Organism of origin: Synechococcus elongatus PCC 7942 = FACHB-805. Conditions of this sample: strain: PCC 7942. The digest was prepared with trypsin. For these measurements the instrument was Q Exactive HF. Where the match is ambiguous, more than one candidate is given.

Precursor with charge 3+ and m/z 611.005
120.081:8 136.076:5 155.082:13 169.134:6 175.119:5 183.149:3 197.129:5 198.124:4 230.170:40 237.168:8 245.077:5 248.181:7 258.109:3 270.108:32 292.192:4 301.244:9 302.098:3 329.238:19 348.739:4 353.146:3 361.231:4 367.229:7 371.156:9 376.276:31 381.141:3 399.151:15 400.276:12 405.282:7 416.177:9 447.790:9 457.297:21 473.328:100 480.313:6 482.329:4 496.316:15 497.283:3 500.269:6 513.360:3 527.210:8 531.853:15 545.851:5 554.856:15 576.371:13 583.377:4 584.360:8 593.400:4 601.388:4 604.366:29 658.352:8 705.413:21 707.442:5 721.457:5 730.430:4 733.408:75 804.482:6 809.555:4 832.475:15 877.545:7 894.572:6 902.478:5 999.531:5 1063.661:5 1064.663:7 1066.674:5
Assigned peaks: 376.276 [y1 +K(tmt)], 473.328 [y2 +P], 237.168 [y2++], 601.388 [y3 +Q], 730.430 [y4 +E], 902.478 [y6 +GD], 999.531 [y7 +P], 500.269 [y7++], 329.238 [b1 +(tmt)-V], 400.276 [b2 +A], 457.297 [b3 +G], 604.366 [b4 +F], 733.408 [b5 +E], 832.475 [b6 +V], 583.377 [y3-H2O], 584.360 [y3-NH3], 301.244 [a1], 576.371 [a4], 705.413 [a5], 804.482 [a6], 155.082 [int PG], 169.134 [int VP-CO], 197.129 [int VP], 245.077 [int DE], 258.109 [int EQ], 270.108 [int PGD], 302.098 [int GDE], 399.151 [int PGDE], 527.210 [int PGDEQ], 120.081 [F immonium], 230.170 [tag ion]
ID: (tmt)-VAGFEVPGDEQPK(tmt)
Match confidence: 0.99
Lower-ranked matches: -
Modifications: a TMT 6/10/11-plex tag on the N-terminus and a TMT 6/10/11-plex tag on K13 | Monoisotopic mass: 1829.9929 Da | Explained intensity: 72% | Bond coverage: 11 of 12 | Precursor neutral mass: 1829.993 Da | Residues the ladder does not order: G8-D9